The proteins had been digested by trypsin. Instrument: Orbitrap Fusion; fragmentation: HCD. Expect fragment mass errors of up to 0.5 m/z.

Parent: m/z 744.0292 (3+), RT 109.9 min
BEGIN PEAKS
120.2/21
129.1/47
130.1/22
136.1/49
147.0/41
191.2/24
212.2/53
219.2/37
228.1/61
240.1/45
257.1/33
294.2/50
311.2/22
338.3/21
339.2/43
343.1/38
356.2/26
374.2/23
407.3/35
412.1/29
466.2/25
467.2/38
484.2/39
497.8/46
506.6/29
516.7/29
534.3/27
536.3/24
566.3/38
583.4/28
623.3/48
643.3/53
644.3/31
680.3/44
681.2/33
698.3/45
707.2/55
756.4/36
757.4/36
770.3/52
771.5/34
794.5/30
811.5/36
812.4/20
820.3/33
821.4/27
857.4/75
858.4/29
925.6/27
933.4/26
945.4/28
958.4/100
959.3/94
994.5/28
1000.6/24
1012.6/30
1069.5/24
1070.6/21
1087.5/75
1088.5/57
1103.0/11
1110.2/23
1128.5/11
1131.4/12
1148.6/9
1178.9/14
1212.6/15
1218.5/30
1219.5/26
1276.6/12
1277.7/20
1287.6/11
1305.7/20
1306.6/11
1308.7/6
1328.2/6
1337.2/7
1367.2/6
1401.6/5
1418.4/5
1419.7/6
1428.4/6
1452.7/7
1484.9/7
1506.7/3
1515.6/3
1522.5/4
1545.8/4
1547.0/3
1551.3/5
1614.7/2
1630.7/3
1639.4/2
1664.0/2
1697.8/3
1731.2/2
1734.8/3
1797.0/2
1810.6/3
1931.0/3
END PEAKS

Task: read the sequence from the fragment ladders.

Precursor m/z 744.0292, charge 3+, neutral mass 2229.066 Da.

Beginning at water plus a proton (19.018), read the y ions from the C-terminus:
y1 147.0: +128.0 = K/Q
y2 294.2: +147.2 = F
y3 407.3: +113.1 = L/I
y4 536.3: +129.0 = E
y5 623.3: +87.0 = S
y6 770.3: +147.0 = F
y7 857.4: +87.1 = S
y8 958.4: +101.0 = T
y9 1087.5: +129.1 = E
y10 1218.5: +131.0 = M
y12 1419.7: +201.2 = a gap, perhaps N + S
Gap between the last y ion and the whole peptide (MH+): 810.4 = an unresolved gap

Start at 1.007 (a proton) and follow the b series from the N-terminus:
b2 257.1: +256.1 = a mass that would fit K/Q + K/Q
b3 356.2: +99.1 = V
b4 484.2: +128.0 = K/Q
b6 698.3: +214.1 = a gap, perhaps D + V, or L/I + T
b7 811.5: +113.2 = L/I
b8 925.6: +114.1 = N

Across the two ladders, b 925.6 to the complement of y 1218.5: 87.0 = S

Putting the steps together: [256.1 Da]V(K/Q)[214.1 Da]LNSMETSFSELF(K/Q). This is not a full sequence. I and L are not distinguished.

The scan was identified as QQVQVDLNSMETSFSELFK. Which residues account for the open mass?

256.1 Da is QQ, whose residues add up to 256.117.
214.1 Da is VD, whose residues add up to 214.095.
The whole peptide comes to 2229.062 Da, against 2229.066 measured.

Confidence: 0.99
Matched peaks:
- 147.0: y1
- 294.2: y2
- 407.3: y3
- 536.3: y4
- 623.3: y5
- 770.3: y6
- 857.4: y7
- 958.4: y8
- 1087.5: y9
- 1218.5: y10
- 1419.7: y12
- 257.1: b2
- 356.2: b3
- 484.2: b4
- 698.3: b6
- 811.5: b7
- 925.6: b8
- 506.6: b9++
- 1287.6: y11-H2O
- 1401.6: y12-H2O
- 1515.6: y13-NH3
- 1630.7: y14-NH3
- 240.1: b2-NH3
- 466.2: b4-H2O
- 994.5: b9-H2O
- 497.8: b9-H2O++
- 129.1: b2++ or y1-H2O
- 771.5: y6 iso1
- 812.4: b7 iso1
- 858.4: y7 iso1
- 1088.5: y9 iso1
- 1219.5: y10 iso1